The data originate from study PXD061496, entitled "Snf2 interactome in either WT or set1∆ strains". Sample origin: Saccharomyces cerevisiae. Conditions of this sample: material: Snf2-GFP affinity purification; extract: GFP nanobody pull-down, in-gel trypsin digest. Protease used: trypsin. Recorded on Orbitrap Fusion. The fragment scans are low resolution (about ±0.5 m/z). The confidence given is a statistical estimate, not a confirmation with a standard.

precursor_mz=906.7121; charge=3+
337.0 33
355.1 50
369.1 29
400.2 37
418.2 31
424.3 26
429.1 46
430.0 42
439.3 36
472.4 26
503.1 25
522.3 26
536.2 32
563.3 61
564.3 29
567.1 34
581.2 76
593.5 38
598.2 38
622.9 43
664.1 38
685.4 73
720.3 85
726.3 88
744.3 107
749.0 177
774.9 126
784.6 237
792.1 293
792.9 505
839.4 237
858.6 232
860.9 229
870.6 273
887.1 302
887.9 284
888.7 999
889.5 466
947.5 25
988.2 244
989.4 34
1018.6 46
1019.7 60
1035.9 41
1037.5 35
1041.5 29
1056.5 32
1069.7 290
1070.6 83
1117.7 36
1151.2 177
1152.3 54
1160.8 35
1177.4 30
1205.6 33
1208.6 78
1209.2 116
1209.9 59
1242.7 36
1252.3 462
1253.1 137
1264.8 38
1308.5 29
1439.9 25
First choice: NTSDYYYEDAGSNQYYVTQH(cam)DK [0.35]; or NTSDYYYEDAGSNQYYVTQHD(cam)K [0.35]
Observed mass: 2717.114 Da
Annotation (first sequence):
y5: 685.4
y7: 947.5
y11^2+: 720.3
y12^2+: 749.0
y16^2+: 988.2
y17^2+: 1069.7
y18^2+: 1151.2
y19^2+: 1208.6
y20^2+: 1252.3
b4: 418.2
b5: 581.2
b6: 744.3
b4-18: 400.2
b5-18: 563.3
b6-18: 726.3
y6 or y13^2+: 784.6